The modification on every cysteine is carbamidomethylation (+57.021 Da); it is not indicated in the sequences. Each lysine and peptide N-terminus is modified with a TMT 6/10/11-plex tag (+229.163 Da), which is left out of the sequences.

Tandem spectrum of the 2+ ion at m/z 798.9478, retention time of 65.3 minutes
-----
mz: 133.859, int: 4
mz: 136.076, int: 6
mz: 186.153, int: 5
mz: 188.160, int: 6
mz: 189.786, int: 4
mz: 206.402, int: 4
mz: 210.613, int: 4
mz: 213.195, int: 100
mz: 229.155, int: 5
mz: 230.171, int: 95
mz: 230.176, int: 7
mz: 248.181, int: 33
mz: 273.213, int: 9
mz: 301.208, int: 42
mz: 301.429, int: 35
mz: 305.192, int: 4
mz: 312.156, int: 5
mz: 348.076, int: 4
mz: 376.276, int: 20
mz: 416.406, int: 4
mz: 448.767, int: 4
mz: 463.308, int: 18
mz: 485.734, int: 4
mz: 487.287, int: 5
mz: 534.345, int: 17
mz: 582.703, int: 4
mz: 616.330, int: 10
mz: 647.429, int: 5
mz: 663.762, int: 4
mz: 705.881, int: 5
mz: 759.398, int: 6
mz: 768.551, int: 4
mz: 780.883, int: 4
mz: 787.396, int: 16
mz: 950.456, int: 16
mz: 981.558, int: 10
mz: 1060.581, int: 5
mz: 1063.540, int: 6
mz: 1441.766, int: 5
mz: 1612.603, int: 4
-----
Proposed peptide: AWEGNYLASK
Est. probability: 0.99
Modified residues: only the fixed ones
Cleavages seen: 8 of 9
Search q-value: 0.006
Annotation: 136.08 -> Imm-Y; 230.17 -> intact tag; 273.21 -> a1; 301.21 -> b1; 376.28 -> y1; 463.31 -> y2; 487.29 -> b2; 534.35 -> y3; 616.33 -> b3; 647.43 -> y4; 759.40 -> a5; 787.40 -> b5; 950.46 -> b6; 981.56 -> y7; 1063.54 -> b7

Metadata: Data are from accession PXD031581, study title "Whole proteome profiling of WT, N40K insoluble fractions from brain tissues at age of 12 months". Species: Mus musculus. Sample conditions: run type: fraction series; material: hippocampus; time: 12 months of age; extract: RIPA-insoluble fraction (8 M urea, 2% SDS); tmt mix: wild type and N40K transgenic; fraction: 15. Protein cleavage by trypsin. Instrument: Q Exactive HF; fragmentation: HCD.